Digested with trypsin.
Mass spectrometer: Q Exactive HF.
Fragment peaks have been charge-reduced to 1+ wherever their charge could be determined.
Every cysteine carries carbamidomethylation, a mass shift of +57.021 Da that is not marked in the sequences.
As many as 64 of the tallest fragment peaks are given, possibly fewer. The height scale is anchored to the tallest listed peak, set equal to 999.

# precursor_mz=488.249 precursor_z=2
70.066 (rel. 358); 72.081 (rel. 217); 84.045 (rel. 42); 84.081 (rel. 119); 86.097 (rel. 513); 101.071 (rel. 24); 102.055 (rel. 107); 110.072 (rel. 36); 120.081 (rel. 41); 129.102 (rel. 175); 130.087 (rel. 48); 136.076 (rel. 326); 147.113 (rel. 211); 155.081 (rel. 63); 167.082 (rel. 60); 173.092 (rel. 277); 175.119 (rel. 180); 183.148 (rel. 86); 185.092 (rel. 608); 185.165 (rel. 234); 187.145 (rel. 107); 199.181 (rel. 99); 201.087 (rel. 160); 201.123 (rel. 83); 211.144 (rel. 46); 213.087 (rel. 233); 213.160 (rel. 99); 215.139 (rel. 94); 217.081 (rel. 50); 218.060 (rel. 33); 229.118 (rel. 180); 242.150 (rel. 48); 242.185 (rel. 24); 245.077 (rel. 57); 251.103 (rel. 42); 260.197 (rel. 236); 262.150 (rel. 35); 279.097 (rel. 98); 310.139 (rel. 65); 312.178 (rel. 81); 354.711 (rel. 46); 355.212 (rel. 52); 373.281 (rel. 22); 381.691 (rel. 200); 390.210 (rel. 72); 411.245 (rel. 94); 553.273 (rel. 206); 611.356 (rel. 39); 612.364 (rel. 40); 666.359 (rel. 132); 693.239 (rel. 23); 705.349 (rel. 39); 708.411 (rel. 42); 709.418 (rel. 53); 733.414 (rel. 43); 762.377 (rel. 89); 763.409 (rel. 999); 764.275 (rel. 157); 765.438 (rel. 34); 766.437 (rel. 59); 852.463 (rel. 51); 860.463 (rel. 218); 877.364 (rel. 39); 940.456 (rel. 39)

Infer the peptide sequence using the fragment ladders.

The precursor at m/z 488.249, charge 2+, has a neutral mass of 974.483 Da.

y-ion series, C-terminus onward, starting at 19.018 (water plus a proton):
y1 175.119: +156.101 = R
y3 390.210: +215.091 = a gap that fits N + T, or Q + S (order open)
y4 553.273: +163.063 = Y
y5 666.359: +113.086 = L/I
y6 763.409: +97.050 = P
y7 860.463: +97.054 = P
Subtract the last y ion from the whole peptide (MH+): 115.03 = D

b-ion ladder, read starting at the N-terminus, from a single proton (1.007):
b2 213.087: +212.080 = a gap that fits D + P (order open)
b3 310.139: +97.052 = P

From these steps alone: DPPLY{215.091}R. Read L as L or I.

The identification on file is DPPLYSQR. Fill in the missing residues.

Gap 215.091 -> SQ (215.091)
Calculated mass 974.482 Da; observed 974.483 Da.

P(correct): 99%
Annotation: immonium P = 70.066, immonium Q-NH3 = 84.045, immonium L/I = 86.097, immonium Q = 101.071, immonium Y = 136.076, y1 = 175.119, int(PL-CO) = 183.148, a2 = 185.092, int(PL) = 211.144, b2 = 213.087, int(YS) = 251.103, b3 = 310.139, y3 = 390.210, y4 = 553.273, y5 = 666.359, y6 = 763.409, y7 = 860.463